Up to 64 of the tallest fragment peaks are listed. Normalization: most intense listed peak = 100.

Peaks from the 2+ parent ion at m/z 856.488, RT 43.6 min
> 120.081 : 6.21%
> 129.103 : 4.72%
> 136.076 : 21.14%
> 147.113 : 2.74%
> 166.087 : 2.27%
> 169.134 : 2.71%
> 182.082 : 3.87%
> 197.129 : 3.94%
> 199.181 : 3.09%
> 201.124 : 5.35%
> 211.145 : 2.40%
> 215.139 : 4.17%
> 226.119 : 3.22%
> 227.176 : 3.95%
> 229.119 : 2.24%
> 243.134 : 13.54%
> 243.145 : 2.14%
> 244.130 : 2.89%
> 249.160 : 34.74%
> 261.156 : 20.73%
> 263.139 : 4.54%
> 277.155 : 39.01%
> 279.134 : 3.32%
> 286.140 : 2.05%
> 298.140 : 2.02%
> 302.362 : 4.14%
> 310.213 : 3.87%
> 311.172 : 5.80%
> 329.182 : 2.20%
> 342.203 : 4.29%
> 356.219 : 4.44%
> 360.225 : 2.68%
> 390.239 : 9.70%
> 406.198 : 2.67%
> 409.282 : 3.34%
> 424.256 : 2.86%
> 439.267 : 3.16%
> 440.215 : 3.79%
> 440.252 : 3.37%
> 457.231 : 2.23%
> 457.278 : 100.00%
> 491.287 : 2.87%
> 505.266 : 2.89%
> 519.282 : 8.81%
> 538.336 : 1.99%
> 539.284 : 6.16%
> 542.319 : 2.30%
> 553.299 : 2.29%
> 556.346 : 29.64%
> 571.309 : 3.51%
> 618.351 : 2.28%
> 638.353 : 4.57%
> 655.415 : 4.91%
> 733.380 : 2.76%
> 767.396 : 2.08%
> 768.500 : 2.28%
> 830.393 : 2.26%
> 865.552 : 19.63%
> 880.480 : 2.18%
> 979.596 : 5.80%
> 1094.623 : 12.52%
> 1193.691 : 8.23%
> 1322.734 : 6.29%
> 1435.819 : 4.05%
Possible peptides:
1) YLLEVDNPLVVPVNK (confidence 0.99)
PTMs: none
Formula: C80H130N18O23
Calculated monoisotopic mass: 1710.9556 Da
Backbone bonds with an ion: 13 of 14
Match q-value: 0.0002
Specificity: one end was not made by the enzyme
Annotation: 129.103 [y1-18] | 136.076 [Y immonium] | 147.113 [y1] | 169.134 [int VP-28] | 197.129 [int VP] | 199.181 [int LL-28] | 201.124 [int EV-28] | 211.145 [int PL] | 215.139 [int LE-28] | 227.176 [int LL] | 229.119 [int EV] | 243.134 [int LE] | 243.145 [y2-18] | 244.130 [y2-17] | 249.160 [a2] | 261.156 [y2] | 277.155 [b2] | 310.213 [int PLV] | 311.172 [int PVN] | 342.203 [int LEV] | 356.219 [int LLE] | 360.225 [y3] | 390.239 [b3] | 409.282 [int PLVV] | 424.256 [int NPLV] | 439.267 [y4-18] | 440.215 [int DNPL] | 440.252 [y4-17] | 457.231 [int LEVD] | 457.278 [y4] | 491.287 [a4] | 519.282 [b4] | 556.346 [y5] | 618.351 [b5] | 655.415 [y6] | 733.380 [b6] | 768.500 [y7] | 830.393 [b7-17] | 865.552 [y8] | 979.596 [y9] | 1094.623 [y10] | 1193.691 [y11] | 1322.734 [y12] | 1435.819 [y13]

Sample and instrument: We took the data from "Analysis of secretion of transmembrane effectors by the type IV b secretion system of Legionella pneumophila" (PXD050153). Derived from Legionella pneumophila. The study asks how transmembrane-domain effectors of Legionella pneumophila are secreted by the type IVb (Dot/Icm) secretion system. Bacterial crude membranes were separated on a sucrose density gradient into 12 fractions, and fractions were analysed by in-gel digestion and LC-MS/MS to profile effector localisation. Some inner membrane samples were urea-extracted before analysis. Enzyme: trypsin. The instrument in this experiment was Q Exactive; ions were fragmented by HCD.